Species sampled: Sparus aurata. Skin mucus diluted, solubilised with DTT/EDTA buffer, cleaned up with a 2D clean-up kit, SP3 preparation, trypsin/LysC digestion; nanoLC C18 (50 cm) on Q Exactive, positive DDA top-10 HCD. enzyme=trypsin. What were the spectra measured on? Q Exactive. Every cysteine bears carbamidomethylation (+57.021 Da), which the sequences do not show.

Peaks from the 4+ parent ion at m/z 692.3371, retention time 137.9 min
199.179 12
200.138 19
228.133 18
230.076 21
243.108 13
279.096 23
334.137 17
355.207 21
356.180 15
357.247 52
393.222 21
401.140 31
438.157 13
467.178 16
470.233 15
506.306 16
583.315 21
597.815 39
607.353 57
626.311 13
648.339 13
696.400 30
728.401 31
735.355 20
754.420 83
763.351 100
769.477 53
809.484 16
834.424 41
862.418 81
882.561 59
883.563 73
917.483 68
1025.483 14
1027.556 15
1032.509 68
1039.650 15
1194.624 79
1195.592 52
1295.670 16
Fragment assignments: 200.138 -> y2-H2O; 355.207 -> y3; 470.233 -> y4; 583.315 -> y5; 597.815 -> y10++; 648.339 -> y11++; 696.400 -> y6; 735.355 -> y19+++; 763.351 -> b6; 809.484 -> y7; 834.424 -> a7; 862.418 -> b7; 1025.483 -> b8; 1194.624 -> y10; 1295.670 -> y11
Leading candidate: MRQFEAVYGNQFTPCQLLLDHAK (strong)
Modifications: only the fixed ones; Chemical formula: C123H188N34O35S2; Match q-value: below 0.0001; From protein: Trifunctional enzyme subunit alpha, mitochondrial (HADHA, A0A671Z208); Precursor neutral mass: 2765.319 Da; Order taken from the database: M1-F4, E5-A6, G9-F12, P14-Q16, H21-K23
Likely co-fragmented peptide: STYDYFTLAFR [z=2] - 393.222 -> y3; 467.178 -> b4; 506.306 -> y4; 607.353 -> y5; 754.420 -> y6; 917.483 -> y7; 1032.509 -> y8